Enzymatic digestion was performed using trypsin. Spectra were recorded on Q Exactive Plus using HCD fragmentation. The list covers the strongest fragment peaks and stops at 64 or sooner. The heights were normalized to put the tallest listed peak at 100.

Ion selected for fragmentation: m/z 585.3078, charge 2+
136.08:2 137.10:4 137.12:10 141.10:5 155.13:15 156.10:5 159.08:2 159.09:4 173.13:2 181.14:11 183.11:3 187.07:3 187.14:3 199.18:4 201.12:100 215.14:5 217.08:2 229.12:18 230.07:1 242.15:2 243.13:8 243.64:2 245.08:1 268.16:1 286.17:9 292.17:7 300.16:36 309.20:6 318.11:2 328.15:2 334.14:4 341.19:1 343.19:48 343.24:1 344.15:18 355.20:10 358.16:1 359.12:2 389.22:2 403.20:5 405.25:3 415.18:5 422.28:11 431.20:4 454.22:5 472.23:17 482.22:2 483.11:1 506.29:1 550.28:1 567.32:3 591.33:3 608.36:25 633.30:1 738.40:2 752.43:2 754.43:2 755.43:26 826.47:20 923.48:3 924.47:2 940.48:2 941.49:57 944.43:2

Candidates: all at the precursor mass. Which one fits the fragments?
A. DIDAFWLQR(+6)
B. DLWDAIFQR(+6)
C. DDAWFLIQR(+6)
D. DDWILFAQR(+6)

Choose A, DIDAFWLQR(+6). Matched fragment ions of the b and y series: 10 for A, 4 for B, 3 for C and 2 for D.

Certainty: 99%
Ions assigned:
159.08  DA-CO internal
159.09  immonium W
181.14  y1
187.07  DA internal
201.12  a2
229.12  b2
242.15  LQ internal
292.17  y2-NH3
300.16  IDA internal
309.20  y2
334.14  DAF internal
344.15  b3
405.25  y3-NH3
415.18  b4
422.28  y3
591.33  y4-NH3
608.36  y4
738.40  y5-NH3
755.43  y5
826.47  y6
923.48  y7-H2O
924.47  y7-NH3
941.49  y7